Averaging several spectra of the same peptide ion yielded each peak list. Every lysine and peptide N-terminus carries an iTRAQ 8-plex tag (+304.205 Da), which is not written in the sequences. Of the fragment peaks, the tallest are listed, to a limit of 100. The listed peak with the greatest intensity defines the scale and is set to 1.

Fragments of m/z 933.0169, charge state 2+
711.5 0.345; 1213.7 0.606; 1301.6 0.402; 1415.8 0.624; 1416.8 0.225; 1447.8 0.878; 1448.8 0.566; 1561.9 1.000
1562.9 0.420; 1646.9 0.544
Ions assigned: y(10) = 1447.8; y(8) = 1213.7; y(10) M+1 = 1448.8; b(9) = 1301.6; y(3) = 711.5
Top candidate: LAYGDNSEFIK (highly likely, 90%)
Theoretical neutral mass: 1864.0192 Da; Intensity explained: 50%; Source protein: Aspartate aminotransferase, mitochondrial (ASP1, P46643); Organism: Arabidopsis thaliana; Stretches of unproven order: A2-Y3, G4-E8, I10-K11

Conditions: Sample source (organism): Arabidopsis thaliana. Peptides were fragmented with CID. Expect fragment mass errors of up to 0.5 m/z.